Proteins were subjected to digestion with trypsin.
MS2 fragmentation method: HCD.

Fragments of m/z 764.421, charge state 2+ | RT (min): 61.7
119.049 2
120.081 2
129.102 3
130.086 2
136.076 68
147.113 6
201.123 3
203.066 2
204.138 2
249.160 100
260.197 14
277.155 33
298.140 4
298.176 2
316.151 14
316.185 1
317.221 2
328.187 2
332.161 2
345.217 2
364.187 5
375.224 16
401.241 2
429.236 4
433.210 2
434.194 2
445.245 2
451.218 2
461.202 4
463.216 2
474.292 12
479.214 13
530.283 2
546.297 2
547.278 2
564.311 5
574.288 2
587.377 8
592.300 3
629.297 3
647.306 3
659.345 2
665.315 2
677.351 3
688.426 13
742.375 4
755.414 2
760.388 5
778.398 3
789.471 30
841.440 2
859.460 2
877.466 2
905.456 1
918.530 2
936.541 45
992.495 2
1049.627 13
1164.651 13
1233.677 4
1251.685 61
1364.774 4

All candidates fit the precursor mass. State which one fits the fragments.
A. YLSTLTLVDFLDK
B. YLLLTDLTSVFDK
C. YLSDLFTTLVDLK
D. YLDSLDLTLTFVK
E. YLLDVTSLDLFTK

Select C (YLSDLFTTLVDLK). b and y ions with a match: 7 for A, 4 for B, 16 for C, 8 for D and 4 for E.

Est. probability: 99%
Peaks accounted for:
ion	m/z
immonium F	120.081
y1-H2O	129.102
y1-NH3	130.086
immonium Y	136.076
y1	147.113
internal-LS	201.123
internal-SD	203.066
a2	249.160
y2	260.197
b2	277.155
internal-LSD-H2O	298.140
internal-TTL-H2O	298.176
internal-LSD	316.151
internal-TTL	316.185
internal-LVD	328.187
b3	364.187
y3	375.224
internal-LSDL	429.236
a4	451.218
b4-H2O	461.202
internal-SDLF	463.216
y4	474.292
b4	479.214
b5-H2O	574.288
y5	587.377
b5	592.300
y6	688.426
prec-H2O^2	755.414
y7	789.471
y8-H2O	918.530
y8	936.541
y9	1049.627
y10	1164.651
y11-H2O	1233.677
y11	1251.685
y12	1364.774